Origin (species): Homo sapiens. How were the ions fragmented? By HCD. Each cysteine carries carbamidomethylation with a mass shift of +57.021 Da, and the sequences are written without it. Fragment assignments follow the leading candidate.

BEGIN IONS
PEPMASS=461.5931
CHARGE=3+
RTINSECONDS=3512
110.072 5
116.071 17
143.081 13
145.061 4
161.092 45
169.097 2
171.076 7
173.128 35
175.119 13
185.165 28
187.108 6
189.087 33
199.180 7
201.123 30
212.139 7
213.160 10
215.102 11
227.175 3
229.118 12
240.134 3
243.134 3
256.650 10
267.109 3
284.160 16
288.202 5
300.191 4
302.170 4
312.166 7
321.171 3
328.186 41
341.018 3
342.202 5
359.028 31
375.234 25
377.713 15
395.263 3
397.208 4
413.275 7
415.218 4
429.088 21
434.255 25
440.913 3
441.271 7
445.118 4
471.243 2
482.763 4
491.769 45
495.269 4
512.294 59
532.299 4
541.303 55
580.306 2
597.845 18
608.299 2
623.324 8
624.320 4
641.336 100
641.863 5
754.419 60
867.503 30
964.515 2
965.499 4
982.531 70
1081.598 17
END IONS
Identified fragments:
175.12,y(1) +R
288.20,y(2) +I
375.23,y(3) +S
512.29,y(4) +H
256.65,y(4)++
641.34,y(5) +E
321.17,y(5)++
754.42,y(6) +I
377.71,y(6)++
867.50,y(7) +L
434.26,y(7)++
982.53,y(8) +D
491.77,y(8)++
1081.60,y(9) +V
541.30,y(9)++
597.85,y(10)++ +I
189.09,b(2) +TS
302.17,b(3) +I
495.27,y(4)-NH3
623.32,y(5)-H2O
312.17,y(5)-H2O++
964.52,y(8)-H2O
965.50,y(8)-NH3
482.76,y(8)-H2O++
532.30,y(9)-H2O++
171.08,b(2)-H2O
284.16,b(3)-H2O
161.09,a(2)
173.13,internal SI-CO
185.17,internal IV-CO
187.11,internal VD-CO
199.18,internal LI-CO
201.12,internal SI
213.16,internal IV
215.10,internal VD
227.18,internal LI
229.12,internal DL
243.13,internal IE
267.11,internal EH
300.19,internal SIV
328.19,internal IVD
342.20,internal DLI
415.22,internal SIVD
441.27,internal IVDL
471.24,internal DLIE
110.07,H immonium
Suggested sequence: TSIVDLIEHSIR
How sure: 0.99
Matched intensity: 87%
Bonds covered: 10 of 11
From protein: Suppressor of cytokine signaling 6 (SOCS6, O14544)
Position in protein: 452-463
Species: Homo sapiens
Precursor neutral mass: 1381.757 Da